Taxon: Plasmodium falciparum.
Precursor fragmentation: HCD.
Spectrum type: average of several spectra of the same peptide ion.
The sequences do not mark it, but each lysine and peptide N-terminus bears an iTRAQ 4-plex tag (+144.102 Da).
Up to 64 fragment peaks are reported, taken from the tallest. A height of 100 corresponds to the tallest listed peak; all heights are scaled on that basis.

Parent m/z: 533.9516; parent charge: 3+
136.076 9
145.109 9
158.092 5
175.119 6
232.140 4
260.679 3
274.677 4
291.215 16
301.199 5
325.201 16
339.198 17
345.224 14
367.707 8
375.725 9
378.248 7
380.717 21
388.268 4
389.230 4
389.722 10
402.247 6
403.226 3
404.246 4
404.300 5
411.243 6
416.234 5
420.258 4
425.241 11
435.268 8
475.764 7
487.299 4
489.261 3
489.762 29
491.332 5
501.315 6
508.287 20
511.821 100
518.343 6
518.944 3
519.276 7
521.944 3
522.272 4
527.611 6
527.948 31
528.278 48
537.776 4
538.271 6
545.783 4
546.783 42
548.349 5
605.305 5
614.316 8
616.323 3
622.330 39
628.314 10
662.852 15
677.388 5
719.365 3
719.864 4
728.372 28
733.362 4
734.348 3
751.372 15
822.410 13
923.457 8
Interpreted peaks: 136.076 -> Imm-Y, 145.109 -> tag ion, 158.092 -> y1-NH3, 175.119 -> y1, 232.140 -> y2, 274.677 -> b2++, 339.198 -> b3++, 345.224 -> y3, 380.717 -> b4-H2O++, 389.722 -> b4++, 402.247 -> int(KE), 416.234 -> b5-H2O++, 425.241 -> b5++, 489.762 -> b6++, 508.287 -> y4, 527.948 -> precursor-H2O+++, 528.278 -> precursor-NH3+++, 537.776 -> b7-H2O++, 538.271 -> b7-NH3++, 546.783 -> b7++, 548.349 -> b2, 605.305 -> y5-NH3, 622.330 -> y5, 628.314 -> b8++, 662.852 -> y10++, 677.388 -> b3, 733.362 -> y6-H2O, 734.348 -> y6-NH3, 751.372 -> y6, 822.410 -> y7, 923.457 -> y8
Call: MKETAENYLGR
Reliability: 99%
Mods: only the fixed ones
Explained intensity: 58%
Residues the ladder does not order: none